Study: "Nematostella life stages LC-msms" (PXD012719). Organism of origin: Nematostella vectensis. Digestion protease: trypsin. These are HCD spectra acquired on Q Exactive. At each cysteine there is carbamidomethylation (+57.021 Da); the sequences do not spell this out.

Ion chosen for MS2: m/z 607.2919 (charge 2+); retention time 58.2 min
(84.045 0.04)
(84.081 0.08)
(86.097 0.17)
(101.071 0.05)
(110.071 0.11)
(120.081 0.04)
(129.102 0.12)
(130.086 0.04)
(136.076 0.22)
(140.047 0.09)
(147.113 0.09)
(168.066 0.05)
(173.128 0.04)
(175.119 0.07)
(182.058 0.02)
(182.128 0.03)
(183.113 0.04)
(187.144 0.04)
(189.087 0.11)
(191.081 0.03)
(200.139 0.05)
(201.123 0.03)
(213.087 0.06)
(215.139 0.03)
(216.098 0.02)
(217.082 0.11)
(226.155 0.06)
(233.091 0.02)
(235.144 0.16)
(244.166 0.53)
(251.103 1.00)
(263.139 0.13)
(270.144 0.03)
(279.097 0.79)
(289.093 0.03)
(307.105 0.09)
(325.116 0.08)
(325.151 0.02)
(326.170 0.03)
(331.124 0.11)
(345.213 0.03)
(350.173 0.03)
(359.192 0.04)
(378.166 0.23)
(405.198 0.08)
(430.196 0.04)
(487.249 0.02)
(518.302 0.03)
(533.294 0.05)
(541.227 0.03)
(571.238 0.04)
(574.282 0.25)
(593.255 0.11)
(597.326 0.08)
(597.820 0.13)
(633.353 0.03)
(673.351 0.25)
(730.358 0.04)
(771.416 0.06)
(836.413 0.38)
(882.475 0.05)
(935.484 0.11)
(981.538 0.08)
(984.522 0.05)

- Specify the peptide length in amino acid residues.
  Number of residues: 10.

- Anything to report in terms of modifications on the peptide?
  No, nothing to report.

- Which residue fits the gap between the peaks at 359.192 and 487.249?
  Delta = 128.057; match: glutamine (Q) (residue mass 128.059).

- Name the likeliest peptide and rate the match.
  DYVYVSQDPK (confidence 0.99)

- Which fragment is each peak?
  147.113 -> y1, 244.166 -> y2, 359.192 -> y3, 487.249 -> y4, 574.282 -> y5, 673.351 -> y6, 836.413 -> y7, 935.484 -> y8, 279.097 -> b2, 378.166 -> b3, 541.227 -> b4, 129.102 -> y1-H2O, 130.086 -> y1-NH3, 226.155 -> y2-H2O, 251.103 -> a2, 350.173 -> a3, 213.087 -> int DP, 216.098 -> int SQ, 235.144 -> int YV-CO, 263.139 -> int YV, 331.124 -> int SQD, 430.196 -> int VSQD, 84.045 -> imm Q-NH3, 84.081 -> imm K-NH3, 101.071 -> imm Q, 136.076 -> imm Y